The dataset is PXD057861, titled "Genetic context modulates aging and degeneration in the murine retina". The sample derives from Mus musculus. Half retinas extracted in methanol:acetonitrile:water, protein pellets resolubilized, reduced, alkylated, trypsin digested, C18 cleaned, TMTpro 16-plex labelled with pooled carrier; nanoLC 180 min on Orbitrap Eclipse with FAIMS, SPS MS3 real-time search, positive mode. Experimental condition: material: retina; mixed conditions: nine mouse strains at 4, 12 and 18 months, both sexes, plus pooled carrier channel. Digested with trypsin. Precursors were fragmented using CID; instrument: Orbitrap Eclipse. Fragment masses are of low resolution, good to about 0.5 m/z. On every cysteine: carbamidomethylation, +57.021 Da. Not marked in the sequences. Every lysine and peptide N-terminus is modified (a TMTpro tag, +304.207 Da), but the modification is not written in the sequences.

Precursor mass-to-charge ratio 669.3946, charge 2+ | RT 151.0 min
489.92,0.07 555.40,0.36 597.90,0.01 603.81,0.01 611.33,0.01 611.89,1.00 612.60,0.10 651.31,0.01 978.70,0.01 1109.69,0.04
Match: ALITFAGMIP (prob. 60%) / none of these (prob. 40%)
Matched peaks: 489.92 -> b7^2 | 978.70 -> b7 | 1109.69 -> b8